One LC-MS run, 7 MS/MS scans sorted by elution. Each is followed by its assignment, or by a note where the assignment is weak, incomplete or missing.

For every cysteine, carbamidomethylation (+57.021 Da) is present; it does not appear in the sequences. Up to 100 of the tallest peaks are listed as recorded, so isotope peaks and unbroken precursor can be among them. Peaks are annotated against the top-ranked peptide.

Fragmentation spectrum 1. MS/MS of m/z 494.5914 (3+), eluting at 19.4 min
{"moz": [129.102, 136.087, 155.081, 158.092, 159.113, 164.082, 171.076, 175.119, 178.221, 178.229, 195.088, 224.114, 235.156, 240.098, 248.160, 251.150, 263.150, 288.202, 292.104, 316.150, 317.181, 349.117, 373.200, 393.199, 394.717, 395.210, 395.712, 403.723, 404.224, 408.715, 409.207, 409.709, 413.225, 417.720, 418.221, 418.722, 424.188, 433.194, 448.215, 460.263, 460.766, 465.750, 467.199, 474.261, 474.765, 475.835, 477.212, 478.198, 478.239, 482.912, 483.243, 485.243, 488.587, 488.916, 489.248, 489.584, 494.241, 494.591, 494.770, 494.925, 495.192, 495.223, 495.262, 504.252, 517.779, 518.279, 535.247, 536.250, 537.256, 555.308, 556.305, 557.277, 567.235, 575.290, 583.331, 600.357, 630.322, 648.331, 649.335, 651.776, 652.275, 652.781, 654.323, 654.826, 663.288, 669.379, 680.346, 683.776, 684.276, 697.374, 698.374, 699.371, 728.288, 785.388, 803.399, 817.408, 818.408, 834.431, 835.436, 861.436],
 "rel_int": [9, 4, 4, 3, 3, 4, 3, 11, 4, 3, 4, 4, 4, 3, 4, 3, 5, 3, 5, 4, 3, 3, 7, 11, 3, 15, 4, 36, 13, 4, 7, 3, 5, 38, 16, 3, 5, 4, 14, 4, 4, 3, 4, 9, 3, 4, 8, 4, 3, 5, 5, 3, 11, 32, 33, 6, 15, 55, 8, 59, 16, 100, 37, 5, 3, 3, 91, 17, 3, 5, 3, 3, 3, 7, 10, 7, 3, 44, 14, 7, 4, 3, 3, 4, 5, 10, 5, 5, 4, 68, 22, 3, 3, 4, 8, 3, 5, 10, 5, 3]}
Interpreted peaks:
* 175.12 = y1 +R
* 448.22 = y4 +GSE
* 535.25 = y5 +S
* 648.33 = y6 +L
* 785.39 = y7 +H
* 393.20 = y7^2
* 413.23 = b4
* 583.33 = b6 +LG
* 697.37 = b7 +N
* 834.43 = b8 +H
* 417.72 = b8^2
* 474.26 = b9^2 +L
* 517.78 = b10^2 +S
* 654.32 = b13^2 +GSE
* 158.09 = y1-NH3
* 630.32 = y6-H2O
* 680.35 = b7-NH3
* 817.41 = b8-NH3
* 408.72 = b8-H2O^2
* 409.21 = b8-NH3^2
* 465.75 = b9-NH3^2
* 669.38 = a7
* 488.59 = parent-H2O^3
* 488.92 = parent-NH3^3
* 494.59 = parent^3
* 251.15 = int(HL)
* 409.71 = b8-NH3^2 13C
* 418.22 = b8^2 13C
* 418.72 = b8^2 13C2
* 474.77 = b9^2 13C
* 489.25 = parent-NH3^3 13C
* 489.58 = parent-NH3^3 13C2
* 494.93 = parent^3 13C
* 495.26 = parent^3 13C2
* 518.28 = b10^2 13C
* 536.25 = y5 13C
* 537.26 = y5 13C2
* 649.34 = y6 13C
* 654.83 = b13^2 13C
* 698.37 = b7 13C
* 835.44 = b8 13C
Assignment: RQAGLGNHLSGSER (99%)
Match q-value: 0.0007
Organism: Homo sapiens
Order not shown by the fragments: R1-G4, L5-G6, G11-E13

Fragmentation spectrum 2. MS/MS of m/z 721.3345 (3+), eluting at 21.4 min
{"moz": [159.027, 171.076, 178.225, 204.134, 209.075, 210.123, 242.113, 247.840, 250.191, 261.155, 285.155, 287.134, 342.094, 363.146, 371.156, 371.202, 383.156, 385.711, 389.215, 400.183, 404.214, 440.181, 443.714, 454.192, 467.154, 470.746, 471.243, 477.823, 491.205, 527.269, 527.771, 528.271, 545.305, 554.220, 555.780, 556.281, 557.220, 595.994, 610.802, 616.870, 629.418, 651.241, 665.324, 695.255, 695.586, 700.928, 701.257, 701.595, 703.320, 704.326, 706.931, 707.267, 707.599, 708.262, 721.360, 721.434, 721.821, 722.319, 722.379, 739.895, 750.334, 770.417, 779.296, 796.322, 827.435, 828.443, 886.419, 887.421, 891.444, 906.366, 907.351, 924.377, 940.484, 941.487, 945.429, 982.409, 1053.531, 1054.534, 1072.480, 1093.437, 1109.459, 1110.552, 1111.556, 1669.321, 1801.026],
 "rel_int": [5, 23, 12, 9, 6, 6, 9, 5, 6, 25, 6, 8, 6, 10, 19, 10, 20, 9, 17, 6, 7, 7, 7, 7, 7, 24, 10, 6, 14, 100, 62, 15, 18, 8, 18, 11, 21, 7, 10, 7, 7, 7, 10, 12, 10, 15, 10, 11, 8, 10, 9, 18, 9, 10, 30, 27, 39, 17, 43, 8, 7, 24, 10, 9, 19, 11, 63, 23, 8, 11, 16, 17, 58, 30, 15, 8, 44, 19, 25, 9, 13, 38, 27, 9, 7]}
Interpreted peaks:
* 204.13 = y2 +GK
* 261.16 = y3 +G
* 389.22 = y4 +Q
* 545.31 = y6 +GV
* 770.42 = y8 +PQ
* 385.71 = y8^2
* 827.44 = y9 +G
* 940.48 = y10 +P(+15.99)
* 470.75 = y10^2
* 1053.53 = y11 +P(+15.99)
* 527.27 = y11^2
* 1110.55 = y12 +G
* 555.78 = y12^2
* 242.11 = b3 +GAP(+15.99)
* 796.32 = b9
* 924.38 = b11 +GA
* 1109.46 = b13 +QG
* 371.20 = y4-H2O
* 779.30 = b9-NH3
* 906.37 = b11-H2O
* 907.35 = b11-NH3
* 171.08 = int(P(+15.99)G)
* 285.16 = int(QGV)
* 383.16 = int(P(+15.99)GPD)
* 440.18 = int(P(+15.99)GPDG)
* 554.22 = int(P(+15.99)GPDGN)
* 527.77 = y11^2 13C
* 528.27 = y11^2 13C2
* 556.28 = y12^2 13C
* 828.44 = y9 13C
* 941.49 = y10 13C
* 1054.53 = y11 13C
* 1111.56 = y12 13C
Assignment: GAP(+15.99)GPDGNNGAQGP(+15.99)P(+15.99)GPQGVQGGK (70%)

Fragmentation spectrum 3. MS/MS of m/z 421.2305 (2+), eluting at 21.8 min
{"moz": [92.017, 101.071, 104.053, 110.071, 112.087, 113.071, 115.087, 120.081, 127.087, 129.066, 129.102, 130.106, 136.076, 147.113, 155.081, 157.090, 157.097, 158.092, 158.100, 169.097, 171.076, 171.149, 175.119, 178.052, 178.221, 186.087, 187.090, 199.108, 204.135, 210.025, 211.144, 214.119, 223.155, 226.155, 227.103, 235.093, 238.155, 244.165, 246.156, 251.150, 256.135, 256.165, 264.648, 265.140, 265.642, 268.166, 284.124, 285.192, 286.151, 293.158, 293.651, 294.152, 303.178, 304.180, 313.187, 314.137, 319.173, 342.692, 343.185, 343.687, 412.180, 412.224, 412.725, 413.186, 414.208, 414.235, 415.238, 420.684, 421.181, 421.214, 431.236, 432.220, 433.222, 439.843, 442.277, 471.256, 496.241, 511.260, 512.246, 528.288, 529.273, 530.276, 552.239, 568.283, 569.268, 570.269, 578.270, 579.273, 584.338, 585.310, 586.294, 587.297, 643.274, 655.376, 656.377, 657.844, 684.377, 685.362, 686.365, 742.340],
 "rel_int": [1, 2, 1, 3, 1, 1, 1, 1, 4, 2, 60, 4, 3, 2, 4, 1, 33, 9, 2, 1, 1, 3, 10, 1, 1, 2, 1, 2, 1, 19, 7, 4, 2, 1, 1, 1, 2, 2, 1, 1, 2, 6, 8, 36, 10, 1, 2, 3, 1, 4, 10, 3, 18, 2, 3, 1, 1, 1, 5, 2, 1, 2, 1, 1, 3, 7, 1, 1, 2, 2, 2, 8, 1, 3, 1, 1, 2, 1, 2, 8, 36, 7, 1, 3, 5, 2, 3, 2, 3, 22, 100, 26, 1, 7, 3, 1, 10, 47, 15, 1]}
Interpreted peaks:
* 175.12 = y1 +R
* 246.16 = y2 +A
* 303.18 = y3 +G
* 432.22 = y4 +Q(+0.98)
* 529.27 = y5 +P
* 265.14 = y5^2
* 586.29 = y6 +G
* 293.65 = y6^2
* 685.36 = y7 +V
* 343.19 = y7^2
* 157.10 = b2 +GV
* 256.17 = b3 +V
* 313.19 = b4 +G
* 158.09 = y1-NH3
* 286.15 = y3-NH3
* 414.21 = y4-H2O
* 512.25 = y5-NH3
* 569.27 = y6-NH3
* 238.16 = b3-H2O
* 129.10 = a2
* 285.19 = a4
* 412.22 = parent-H2O^2
* 101.07 = int(GA-CO)
* 127.09 = int(GP-CO)
* 129.07 = int(GA)
* 155.08 = int(GP)
* 199.11 = int(PQ(+0.98)-CO)
* 227.10 = int(PQ(+0.98))
* 284.12 = int(GPQ(+0.98))
* 112.09 = immonium R-NH3
* 130.11 = a2 13C
* 158.10 = b2 13C
* 265.64 = y5^2 13C
* 294.15 = y6^2 13C
* 304.18 = y3 13C
* 343.69 = y7^2 13C
* 412.73 = parent-H2O^2 13C
* 433.22 = y4 13C
* 530.28 = y5 13C
* 570.27 = y6-NH3 13C
* 587.30 = y6 13C
* 686.37 = y7 13C
Assignment: GVVGPQ(+0.98)GAR (98%)
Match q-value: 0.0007
Organism: Homo sapiens
Order not shown by the fragments: G1-V2

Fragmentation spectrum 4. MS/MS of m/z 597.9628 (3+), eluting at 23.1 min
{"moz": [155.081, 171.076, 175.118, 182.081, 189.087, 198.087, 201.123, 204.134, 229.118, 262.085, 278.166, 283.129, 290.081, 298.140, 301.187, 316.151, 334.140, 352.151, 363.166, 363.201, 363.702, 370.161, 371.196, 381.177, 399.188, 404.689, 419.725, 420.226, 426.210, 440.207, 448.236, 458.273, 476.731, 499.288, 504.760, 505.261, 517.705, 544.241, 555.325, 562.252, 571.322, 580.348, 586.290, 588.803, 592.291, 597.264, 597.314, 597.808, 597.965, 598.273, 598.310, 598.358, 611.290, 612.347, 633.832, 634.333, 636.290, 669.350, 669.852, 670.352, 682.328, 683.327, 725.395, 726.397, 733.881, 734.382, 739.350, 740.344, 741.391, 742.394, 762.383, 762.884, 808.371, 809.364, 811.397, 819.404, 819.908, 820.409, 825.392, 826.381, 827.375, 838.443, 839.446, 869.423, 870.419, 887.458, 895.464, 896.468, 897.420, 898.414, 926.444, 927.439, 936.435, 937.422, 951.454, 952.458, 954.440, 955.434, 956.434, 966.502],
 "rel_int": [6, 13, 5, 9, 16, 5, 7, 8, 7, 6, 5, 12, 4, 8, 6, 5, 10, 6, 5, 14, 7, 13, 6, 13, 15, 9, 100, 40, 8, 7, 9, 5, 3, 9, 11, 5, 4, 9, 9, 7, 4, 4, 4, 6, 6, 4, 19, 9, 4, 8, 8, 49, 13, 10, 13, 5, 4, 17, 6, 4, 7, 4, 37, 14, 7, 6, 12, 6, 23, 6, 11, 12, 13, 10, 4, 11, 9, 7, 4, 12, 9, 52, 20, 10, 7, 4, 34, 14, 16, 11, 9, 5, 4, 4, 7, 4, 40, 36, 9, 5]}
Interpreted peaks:
* 175.12 = y1 +R
* 458.27 = y4 +P(+15.99)GL
* 555.33 = y5 +P
* 278.17 = y5^2
* 612.35 = y6 +G
* 725.40 = y7 +P(+15.99)
* 363.20 = y7^2
* 838.44 = y8 +P(+15.99)
* 419.73 = y8^2
* 895.46 = y9 +G
* 448.24 = y9^2
* 966.50 = y10 +A
* 611.29 = b6
* 682.33 = b7 +A
* 739.35 = b8 +G
* 826.38 = b9 +S
* 897.42 = b10 +A
* 954.44 = b11 +G
* 808.37 = b9-H2O
* 404.69 = b9-H2O^2
* 440.21 = b10-H2O^2
* 936.44 = b11-H2O
* 937.42 = b11-NH3
* 869.42 = a10
* 926.44 = a11
* 592.29 = parent-NH3^3
* 597.97 = parent^3
* 155.08 = int(GP)
* 171.08 = int(GP(+15.99))
* 381.18 = int(P(+15.99)P(+15.99)GP)
* 363.70 = y7^2 13C
* 420.23 = y8^2 13C
* 683.33 = b7 13C
* 726.40 = y7 13C
* 839.45 = y8 13C
* 870.42 = a10 13C
* 896.47 = y9 13C
Assignment: RGPNGEAGSAGP(+15.99)P(+15.99)GPP(+15.99)GLR (75%)

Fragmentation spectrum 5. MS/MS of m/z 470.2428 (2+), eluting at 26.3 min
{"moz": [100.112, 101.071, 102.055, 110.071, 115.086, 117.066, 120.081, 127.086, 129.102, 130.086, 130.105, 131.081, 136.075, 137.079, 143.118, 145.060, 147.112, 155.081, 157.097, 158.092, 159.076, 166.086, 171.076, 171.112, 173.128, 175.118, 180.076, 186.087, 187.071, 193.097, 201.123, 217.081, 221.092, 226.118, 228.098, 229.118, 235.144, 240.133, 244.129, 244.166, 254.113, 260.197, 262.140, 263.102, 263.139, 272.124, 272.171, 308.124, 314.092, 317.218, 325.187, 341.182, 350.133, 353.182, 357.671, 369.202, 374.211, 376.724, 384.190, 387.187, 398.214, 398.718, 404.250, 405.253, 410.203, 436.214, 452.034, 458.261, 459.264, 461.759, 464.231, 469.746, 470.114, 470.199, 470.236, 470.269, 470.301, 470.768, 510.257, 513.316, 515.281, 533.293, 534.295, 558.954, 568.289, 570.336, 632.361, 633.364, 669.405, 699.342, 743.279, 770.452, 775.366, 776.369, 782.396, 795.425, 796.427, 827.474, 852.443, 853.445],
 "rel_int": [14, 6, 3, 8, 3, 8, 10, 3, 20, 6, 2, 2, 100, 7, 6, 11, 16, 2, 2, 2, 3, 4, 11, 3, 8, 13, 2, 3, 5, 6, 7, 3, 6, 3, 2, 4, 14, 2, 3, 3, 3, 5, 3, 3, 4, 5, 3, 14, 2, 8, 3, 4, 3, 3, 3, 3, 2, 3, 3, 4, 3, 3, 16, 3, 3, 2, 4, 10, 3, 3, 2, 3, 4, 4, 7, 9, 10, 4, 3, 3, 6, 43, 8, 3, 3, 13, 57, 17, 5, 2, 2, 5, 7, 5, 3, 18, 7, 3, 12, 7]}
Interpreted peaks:
* 147.11 = y1 +K
* 260.20 = y2 +L
* 317.22 = y3 +G
* 404.25 = y4 +S
* 533.29 = y5 +E
* 632.36 = y6 +V
* 795.43 = y7 +Y
* 398.21 = y7^2
* 852.44 = y8 +G
* 145.06 = b2 +SG
* 308.12 = b3 +Y
* 129.10 = y1-H2O
* 130.09 = y1-NH3
* 515.28 = y5-H2O
* 775.37 = b8-H2O
* 117.07 = a2
* 143.12 = int(GL-CO)
* 171.11 = int(GL)
* 193.10 = int(GY-CO)
* 201.12 = int(VE-CO)
* 217.08 = int(ES)
* 221.09 = int(GY)
* 229.12 = int(VE)
* 235.14 = int(YV-CO)
* 263.14 = int(YV)
* 387.19 = int(ESGL)
* 102.06 = immonium E
* 136.08 = immonium Y
* 130.11 = y1-H2O 13C
* 137.08 = immonium Y 13C
* 398.72 = y7^2 13C
* 405.25 = y4 13C
* 534.30 = y5 13C
* 633.36 = y6 13C
* 776.37 = b8-H2O 13C
* 796.43 = y7 13C
* 853.45 = y8 13C
Assignment: SGYVESGLK (99%)
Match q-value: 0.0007
Organism: Homo sapiens
Order not shown by the fragments: none

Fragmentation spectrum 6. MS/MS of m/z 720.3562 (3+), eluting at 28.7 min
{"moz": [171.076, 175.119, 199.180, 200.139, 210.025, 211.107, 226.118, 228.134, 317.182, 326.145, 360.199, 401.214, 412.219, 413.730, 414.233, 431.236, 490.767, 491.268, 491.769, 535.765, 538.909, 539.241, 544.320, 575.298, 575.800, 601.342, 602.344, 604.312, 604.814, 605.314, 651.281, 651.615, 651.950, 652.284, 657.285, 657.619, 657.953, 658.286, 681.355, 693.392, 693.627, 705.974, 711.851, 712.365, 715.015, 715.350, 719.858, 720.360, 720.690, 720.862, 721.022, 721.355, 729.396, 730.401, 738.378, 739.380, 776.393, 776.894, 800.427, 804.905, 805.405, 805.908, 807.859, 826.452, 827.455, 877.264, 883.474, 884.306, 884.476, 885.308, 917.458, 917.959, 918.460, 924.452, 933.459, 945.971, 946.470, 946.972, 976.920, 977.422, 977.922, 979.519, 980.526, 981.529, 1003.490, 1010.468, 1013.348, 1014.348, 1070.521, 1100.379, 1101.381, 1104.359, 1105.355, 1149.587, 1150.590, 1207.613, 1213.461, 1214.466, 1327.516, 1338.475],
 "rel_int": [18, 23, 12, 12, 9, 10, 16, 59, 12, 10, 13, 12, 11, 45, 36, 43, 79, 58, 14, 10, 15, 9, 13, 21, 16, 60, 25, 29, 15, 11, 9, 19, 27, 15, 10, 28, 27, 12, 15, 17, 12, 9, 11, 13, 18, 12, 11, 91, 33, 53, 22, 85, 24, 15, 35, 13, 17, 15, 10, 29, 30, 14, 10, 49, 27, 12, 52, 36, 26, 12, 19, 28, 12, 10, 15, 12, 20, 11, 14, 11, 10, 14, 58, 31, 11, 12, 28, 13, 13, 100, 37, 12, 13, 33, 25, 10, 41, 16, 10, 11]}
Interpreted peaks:
* 317.18 = y3 +P(+15.99)GK
* 681.36 = y7
* 738.38 = y8 +G
* 979.52 = y10 +P(+15.99)K
* 1149.59 = y12 +P(+15.99)G
* 575.30 = y12^2
* 776.39 = y16^2
* 804.91 = y17^2 +G
* 917.46 = y19^2 +PQ
* 945.97 = y20^2 +G
* 326.15 = b4
* 1010.47 = b11
* 575.80 = y12^2 13C
* 739.38 = y8 13C
* 776.89 = y16^2 13C
* 805.41 = y17^2 13C
* 805.91 = y17^2 13C2
* 917.96 = y19^2 13C
* 918.46 = y19^2 13C2
* 946.47 = y20^2 13C
* 946.97 = y20^2 13C2
* 1150.59 = y12 13C
Assignment: GPNGPQGPTGFP(+15.99)GP(+15.99)KGPP(+15.99)GPP(+15.99)GK (25%); GPNGPQGPTGFP(+15.99)GP(+15.99)KGPPGP(+15.99)P(+15.99)GK (10%)
Too few site-determining ions to place the modification firmly.

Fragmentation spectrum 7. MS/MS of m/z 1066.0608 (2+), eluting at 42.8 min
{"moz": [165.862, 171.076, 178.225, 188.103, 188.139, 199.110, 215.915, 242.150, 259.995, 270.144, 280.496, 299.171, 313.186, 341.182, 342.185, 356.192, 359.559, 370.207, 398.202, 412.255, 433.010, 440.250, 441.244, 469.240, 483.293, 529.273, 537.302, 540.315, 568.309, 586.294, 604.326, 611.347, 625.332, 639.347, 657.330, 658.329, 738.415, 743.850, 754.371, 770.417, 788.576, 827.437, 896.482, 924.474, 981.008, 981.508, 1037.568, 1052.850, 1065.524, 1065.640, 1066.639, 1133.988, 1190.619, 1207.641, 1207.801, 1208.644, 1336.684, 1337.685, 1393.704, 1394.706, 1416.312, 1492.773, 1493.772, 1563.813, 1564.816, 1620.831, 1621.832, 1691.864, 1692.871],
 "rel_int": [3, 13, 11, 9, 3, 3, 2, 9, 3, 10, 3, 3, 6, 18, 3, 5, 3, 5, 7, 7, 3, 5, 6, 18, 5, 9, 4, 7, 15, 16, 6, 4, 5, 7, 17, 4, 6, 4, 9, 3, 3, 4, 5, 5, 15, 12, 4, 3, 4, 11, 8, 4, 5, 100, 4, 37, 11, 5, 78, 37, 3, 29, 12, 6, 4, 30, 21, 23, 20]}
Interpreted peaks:
* 529.27 = y5
* 586.29 = y6 +G
* 657.33 = y7 +A
* 770.42 = y8 +I
* 827.44 = y9 +G
* 1037.57 = y11 +PL
* 1207.64 = y13 +P(+15.99)G
* 604.33 = y13^2
* 1336.68 = y14 +E
* 1393.70 = y15 +G
* 1492.77 = y16 +V
* 1563.81 = y17 +A
* 1620.83 = y18 +G
* 1691.86 = y19 +A
* 981.01 = y22^2 +P(+15.99)GV
* 341.18 = b4
* 440.25 = b5 +V
* 568.31 = b7 +AG
* 639.35 = b8 +A
* 738.42 = b9 +V
* 924.47 = b11 +GE
* 1190.62 = y13-NH3
* 313.19 = a4
* 412.26 = a5
* 540.32 = a7
* 611.35 = a8
* 896.48 = a11
* 171.08 = int(P(+15.99)G)
* 242.15 = int(GIA)
* 270.14 = int(P(+15.99)GV)
* 299.17 = int(VAGA)
* 398.20 = int(P(+15.99)GVAG)
* 469.24 = int(P(+15.99)GVAGA)
* 342.19 = b4 13C
* 658.33 = y7 13C
* 981.51 = y22^2 13C
* 1208.64 = y13 13C
* 1337.69 = y14 13C
* 1394.71 = y15 13C
* 1493.77 = y16 13C
* 1564.82 = y17 13C
* 1621.83 = y18 13C
* 1692.87 = y19 13C
Assignment: GLP(+15.99)GVAGAVGEP(+15.99)GPLGIAGP(+15.99)P(+15.99)GAR (75%)

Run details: Origin (species): Homo sapiens. Protein cleavage by trypsin. The measurements used Orbitrap Fusion Lumos as the mass spectrometer and HCD for fragmentation.